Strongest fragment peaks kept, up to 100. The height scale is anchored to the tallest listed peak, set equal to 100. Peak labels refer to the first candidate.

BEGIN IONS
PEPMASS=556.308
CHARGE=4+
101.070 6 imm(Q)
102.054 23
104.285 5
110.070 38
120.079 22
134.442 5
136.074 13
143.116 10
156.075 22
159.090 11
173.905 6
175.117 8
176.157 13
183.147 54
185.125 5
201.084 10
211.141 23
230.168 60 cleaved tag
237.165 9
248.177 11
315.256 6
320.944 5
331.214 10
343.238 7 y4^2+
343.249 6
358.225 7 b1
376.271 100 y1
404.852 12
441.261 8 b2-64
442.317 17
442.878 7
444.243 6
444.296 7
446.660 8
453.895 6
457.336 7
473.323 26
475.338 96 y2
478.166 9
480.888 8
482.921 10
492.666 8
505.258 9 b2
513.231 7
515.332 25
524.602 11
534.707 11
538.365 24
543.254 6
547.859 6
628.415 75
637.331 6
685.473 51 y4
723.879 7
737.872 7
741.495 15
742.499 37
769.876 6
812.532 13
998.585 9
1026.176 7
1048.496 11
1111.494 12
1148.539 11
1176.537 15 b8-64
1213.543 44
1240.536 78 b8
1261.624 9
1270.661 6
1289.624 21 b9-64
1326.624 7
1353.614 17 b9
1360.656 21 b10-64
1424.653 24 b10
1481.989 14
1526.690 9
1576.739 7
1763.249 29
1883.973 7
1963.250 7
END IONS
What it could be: {"[TMT6plex]-QM[Oxidation]INNVQEIAIPLVK[TMT6plex] + a calcium ion in place of two protons (+37.947 Da) (site open)": "very likely"}
Source protein: Anoctamin (NEMVEDRAFT_v1g79192, A7REV0)
Measured neutral mass: 2221.203 Da

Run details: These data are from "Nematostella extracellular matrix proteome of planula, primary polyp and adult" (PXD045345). Organism(s): Nematostella vectensis. Sample details: material: decellularized mesoglea (extracellular matrix). Peptides were produced with trypsin as the protease. Spectra from Q Exactive.